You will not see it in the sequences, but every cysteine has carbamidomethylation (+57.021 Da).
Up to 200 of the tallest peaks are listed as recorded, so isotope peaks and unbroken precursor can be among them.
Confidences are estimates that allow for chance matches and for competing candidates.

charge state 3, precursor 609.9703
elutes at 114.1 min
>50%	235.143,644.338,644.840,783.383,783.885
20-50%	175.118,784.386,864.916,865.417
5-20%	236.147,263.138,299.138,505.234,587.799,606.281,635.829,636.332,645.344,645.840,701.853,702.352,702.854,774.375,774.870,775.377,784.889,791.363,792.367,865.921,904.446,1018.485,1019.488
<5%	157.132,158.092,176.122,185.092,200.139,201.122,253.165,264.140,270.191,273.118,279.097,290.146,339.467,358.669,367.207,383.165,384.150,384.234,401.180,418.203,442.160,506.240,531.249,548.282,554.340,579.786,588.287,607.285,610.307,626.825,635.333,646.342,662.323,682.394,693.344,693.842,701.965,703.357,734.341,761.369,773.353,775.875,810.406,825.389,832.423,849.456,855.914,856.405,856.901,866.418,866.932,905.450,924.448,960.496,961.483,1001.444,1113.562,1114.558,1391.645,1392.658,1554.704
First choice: VYYDLRNLGQTSQDR - secure
Molecular formula: C78H122N24O27
Monoisotopic mass: 1826.8911 Da
Share of listed intensity explained: 92%
Cleavages seen: 14 of 14
Precursor neutral mass: 1826.889 Da
Residues whose order the peaks leave open: none
Peak annotations:
| m/z | ion |
|---|---|
| 158.092 | y1-NH3 |
| 175.118 | y1 |
| 176.122 | y1 13C |
| 235.143 | a2 |
| 236.147 | a2 13C |
| 263.138 | b2 |
| 264.140 | b2 13C |
| 270.191 | int(LR) |
| 273.118 | y2-NH3 |
| 279.097 | int(YD) |
| 290.146 | y2 |
| 358.669 | y6-H2O 2+ |
| 384.234 | int(LRN) |
| 401.180 | y3-NH3 |
| 418.203 | y3 |
| 442.160 | int(YYD) |
| 505.234 | y4 |
| 506.240 | y4 13C |
| 548.282 | int(YDLR) |
| 587.799 | y10 2+ |
| 606.281 | y5 |
| 607.285 | y5 13C |
| 635.333 | y11-H2O 2+ |
| 635.829 | y11-NH3 2+ |
| 636.332 | y11-NH3 2+ 13C |
| 644.338 | y11 2+ |
| 644.840 | y11 2+ 13C |
| 645.344 | y11 2+ 13C2 |
| 645.840 | y11 2+ 13C3 |
| 693.344 | y12-NH3 2+ |
| 693.842 | y12-NH3 2+ 13C |
| 701.853 | y12 2+ |
| 702.352 | y12 2+ 13C |
| 702.854 | y12 2+ 13C2 |
| 703.357 | y12 2+ 13C3 |
| 734.341 | y6 |
| 761.369 | b13-NH3 2+ |
| 773.353 | y7-H2O |
| 774.375 | y13-H2O 2+ |
| 774.870 | y13-NH3 2+ |
| 775.377 | y13-NH3 2+ 13C |
| 775.875 | y13-NH3 2+ 13C2 |
| 783.383 | y13 2+ |
| 783.885 | y13 2+ 13C |
| 784.386 | y13 2+ 13C2 |
| 784.889 | y13 2+ 13C3 |
| 791.363 | y7 |
| 792.367 | y7 13C |
| 810.406 | b6 |
| 855.914 | y14-H2O 2+ |
| 856.405 | y14-NH3 2+ |
| 856.901 | y14-NH3 2+ 13C |
| 864.916 | y14 2+ |
| 865.417 | y14 2+ 13C |
| 865.921 | y14 2+ 13C2 |
| 866.418 | y14 2+ 13C3 |
| 904.446 | y8 |
| 905.450 | y8 13C |
| 924.448 | b7 |
| 1018.485 | y9 |
| 1019.488 | y9 13C |

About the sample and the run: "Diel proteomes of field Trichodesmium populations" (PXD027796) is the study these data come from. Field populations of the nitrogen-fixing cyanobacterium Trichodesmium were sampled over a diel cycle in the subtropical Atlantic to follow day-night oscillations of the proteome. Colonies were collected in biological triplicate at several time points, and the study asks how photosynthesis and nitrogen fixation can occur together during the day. Conditions of this sample: organism: Trichodesmium; material: colonies of mixed morphology; setting: open ocean surface, subtropical Atlantic; extract: SDS protein extract, tryptic digest. The digesting enzyme was trypsin. MS/MS acquired on Q Exactive HF.